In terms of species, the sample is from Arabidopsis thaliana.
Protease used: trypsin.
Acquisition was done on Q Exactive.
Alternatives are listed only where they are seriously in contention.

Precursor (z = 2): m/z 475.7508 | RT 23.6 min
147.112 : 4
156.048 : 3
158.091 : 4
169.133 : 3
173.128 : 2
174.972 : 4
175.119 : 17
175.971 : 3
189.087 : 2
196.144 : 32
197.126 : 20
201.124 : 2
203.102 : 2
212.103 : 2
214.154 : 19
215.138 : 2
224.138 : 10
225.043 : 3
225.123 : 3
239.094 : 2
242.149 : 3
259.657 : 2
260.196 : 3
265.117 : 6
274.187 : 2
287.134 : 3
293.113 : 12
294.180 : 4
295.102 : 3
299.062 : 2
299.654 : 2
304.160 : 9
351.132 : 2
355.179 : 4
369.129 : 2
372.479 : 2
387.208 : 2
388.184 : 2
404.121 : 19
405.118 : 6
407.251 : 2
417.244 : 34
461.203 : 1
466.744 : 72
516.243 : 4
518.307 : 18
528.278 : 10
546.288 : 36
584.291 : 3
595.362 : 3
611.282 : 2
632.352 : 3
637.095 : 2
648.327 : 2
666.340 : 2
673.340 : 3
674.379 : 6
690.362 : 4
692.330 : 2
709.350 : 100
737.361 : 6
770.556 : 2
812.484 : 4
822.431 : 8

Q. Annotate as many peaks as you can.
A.
y1: 175.119
y2: 304.160
y3: 417.244
y4: 546.288
y5: 709.350
y5^2: 355.179
y6: 822.431
b2: 242.149
y1-17: 158.091
y2-17: 287.134
y4-18: 528.278
y5-17: 692.330
b2-18: 224.138
b2-17: 225.123
b3-17: 388.184
b4-18: 516.243
a2: 214.154
precursor-18^2: 466.744
internal YE-28: 265.117
internal YE: 293.113

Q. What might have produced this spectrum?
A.
* QIYEIER, probability 0.99

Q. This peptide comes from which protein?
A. DEAD-box ATP-dependent RNA helicase 13 (RH13, Q93Y39), residues 648 to 654; number of other genes with the same peptide: 2.

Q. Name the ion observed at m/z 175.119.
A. That's y1 at m/z 175.119, in other words the last residue (R), charge 1+.